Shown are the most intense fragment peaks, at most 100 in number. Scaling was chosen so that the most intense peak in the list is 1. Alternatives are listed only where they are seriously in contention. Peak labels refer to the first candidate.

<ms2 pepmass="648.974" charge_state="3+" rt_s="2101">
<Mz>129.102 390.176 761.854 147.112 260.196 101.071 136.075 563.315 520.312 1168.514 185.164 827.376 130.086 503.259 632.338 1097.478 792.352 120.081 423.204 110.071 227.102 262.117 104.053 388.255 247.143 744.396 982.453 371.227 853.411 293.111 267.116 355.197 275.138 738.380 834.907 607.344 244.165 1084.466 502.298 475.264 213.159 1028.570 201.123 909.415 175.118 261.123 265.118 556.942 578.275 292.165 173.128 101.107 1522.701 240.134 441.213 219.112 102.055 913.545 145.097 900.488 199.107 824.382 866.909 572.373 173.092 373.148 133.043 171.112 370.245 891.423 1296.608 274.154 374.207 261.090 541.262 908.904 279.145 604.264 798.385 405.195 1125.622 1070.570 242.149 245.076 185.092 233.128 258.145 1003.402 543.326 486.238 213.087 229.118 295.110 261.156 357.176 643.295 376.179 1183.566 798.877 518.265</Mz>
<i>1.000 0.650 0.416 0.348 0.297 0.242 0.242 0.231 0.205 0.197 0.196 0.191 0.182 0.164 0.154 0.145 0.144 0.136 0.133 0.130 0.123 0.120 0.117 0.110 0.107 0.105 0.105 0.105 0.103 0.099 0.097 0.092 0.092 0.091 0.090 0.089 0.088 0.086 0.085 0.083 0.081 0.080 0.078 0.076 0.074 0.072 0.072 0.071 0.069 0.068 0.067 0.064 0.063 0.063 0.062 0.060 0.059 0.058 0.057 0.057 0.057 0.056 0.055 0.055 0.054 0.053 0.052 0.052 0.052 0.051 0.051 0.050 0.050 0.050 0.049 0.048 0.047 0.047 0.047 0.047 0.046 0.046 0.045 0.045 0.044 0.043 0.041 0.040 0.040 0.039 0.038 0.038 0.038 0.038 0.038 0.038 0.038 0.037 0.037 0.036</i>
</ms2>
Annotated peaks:
a1+	101.107
imm. E	102.055
imm. M	104.053
y1-H2O+	129.102
y1-NH3+	130.086
imm. Y	136.075
y1+	147.112
y2+	260.196
b2-H2O+	274.154
b2-NH3+	275.138
b2+	292.165
internal PEK	355.197
internal PYL	374.207
b3-H2O+	405.195
b3+	423.204
internal MPEK	486.238
y4-H2O+	502.298
y4+	520.312
internal PEKAD	541.262
b10++	604.264
y5+	607.344
p-NH3+++	643.295
y6+	738.380
y13++	761.854
y14++	827.376
y7+	853.411
y15++	908.904
y8+	982.453
y9+	1097.478
y10+	1168.514
y11+	1296.608
y13+	1522.701
Ranked matches:
#1 KYMPEKADEDMSPYLK | 99%
Calculated monoisotopic mass: 1943.9009 Da | Share of listed intensity explained: 45% | Backbone bonds with an ion: 13 of 15 | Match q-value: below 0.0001 | Order not shown by the fragments: P4-E5, P13-Y14

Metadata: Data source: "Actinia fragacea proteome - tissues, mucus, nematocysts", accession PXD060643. The biological source of the sample is Actinia fragacea. Proteins were proteolysed with trypsin. Mass spectrometer used: Q Exactive HF.